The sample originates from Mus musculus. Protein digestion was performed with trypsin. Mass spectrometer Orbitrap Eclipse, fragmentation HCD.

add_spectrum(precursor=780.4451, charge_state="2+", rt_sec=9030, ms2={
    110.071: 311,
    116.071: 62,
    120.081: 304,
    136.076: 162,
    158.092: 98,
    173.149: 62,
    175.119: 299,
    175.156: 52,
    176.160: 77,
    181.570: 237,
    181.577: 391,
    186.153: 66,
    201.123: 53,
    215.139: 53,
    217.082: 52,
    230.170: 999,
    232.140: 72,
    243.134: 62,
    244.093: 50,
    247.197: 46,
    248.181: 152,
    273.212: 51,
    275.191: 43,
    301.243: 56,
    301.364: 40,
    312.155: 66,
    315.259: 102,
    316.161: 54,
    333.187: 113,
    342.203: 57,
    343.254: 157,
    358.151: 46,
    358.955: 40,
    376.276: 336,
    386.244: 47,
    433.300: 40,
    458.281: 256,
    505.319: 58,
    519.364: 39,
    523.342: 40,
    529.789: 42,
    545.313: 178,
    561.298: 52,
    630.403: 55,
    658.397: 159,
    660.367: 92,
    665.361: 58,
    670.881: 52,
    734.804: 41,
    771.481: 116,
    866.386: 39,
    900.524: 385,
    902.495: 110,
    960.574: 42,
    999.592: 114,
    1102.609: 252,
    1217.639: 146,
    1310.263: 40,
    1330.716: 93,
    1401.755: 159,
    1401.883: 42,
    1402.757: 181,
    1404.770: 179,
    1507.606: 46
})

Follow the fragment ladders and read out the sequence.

The precursor is at m/z 780.4451, its charge is 2+, and its neutral mass is 1558.876 Da.

y ladder, read from the C-terminal end, beginning with water plus a proton (19.018):
y1 175.119: +156.101 = R
y2 232.140: +57.021 = G
y3 333.187: +101.047 = T
y5 561.298: +228.111 = a gap consistent with D + L/I, or E + V, or M + P
y6 660.367: +99.069 = V
y8 902.495: +242.128 = a gap consistent with E + L/I
y10 1102.609: +200.114 = a gap consistent with L/I + S, or T + V
y11 1217.639: +115.030 = D
From: last y ion; to: whole peptide (MH+); difference: 342.24 = L/I with the terminal +229.16

b ions: N-terminus first, starting mass one proton (1.007):
b1 343.254: +342.247 = L/I with the terminal +229.16
b2 458.281: +115.027 = D
b3 545.313: +87.032 = S
b4 658.397: +113.084 = L/I
b5 771.481: +113.084 = L/I
b6 900.524: +129.043 = E
b7 999.592: +99.068 = V

From these steps alone: (tmt)-LDSLLEV<228.111>TGR. L = Leu or Ile.

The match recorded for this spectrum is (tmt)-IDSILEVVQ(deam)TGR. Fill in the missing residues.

228.111 = VQ(deam) (calculated 228.111)
Peptide mass: 1558.877 Da (calculated).

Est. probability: 98%
Matched peaks: 158.092 is y1-NH3, 175.119 is y1, 230.170 is intact tag, 232.140 is y2, 315.259 is a1, 316.161 is y3-NH3, 333.187 is y3, 342.203 is int LEV, 343.254 is b1, 458.281 is b2, 545.313 is b3, 561.298 is y5, 630.403 is a4, 658.397 is b4, 660.367 is y6, 771.481 is b5, 900.524 is b6, 902.495 is y8, 999.592 is b7, 1102.609 is y10, 1217.639 is y11